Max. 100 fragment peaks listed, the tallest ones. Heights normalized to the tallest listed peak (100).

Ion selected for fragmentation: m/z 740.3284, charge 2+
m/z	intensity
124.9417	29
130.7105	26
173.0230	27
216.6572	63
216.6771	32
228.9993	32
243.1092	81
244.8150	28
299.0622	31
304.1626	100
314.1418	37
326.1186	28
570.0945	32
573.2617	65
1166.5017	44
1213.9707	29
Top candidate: GGQASSGSFQPGDER (prob. 0.80)
Precursor neutral mass: 1478.642 Da
Interpreted peaks:
ion	m/z
b3	243.1092
y2	304.1626
b4	314.1418
y5	573.2617
y11	1166.5017

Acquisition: Experimental condition: material: conidial surface peptides (trypsin shaving); medium: potato dextrose agar. Proteins were digested with trypsin. The instrument was Q Exactive HF.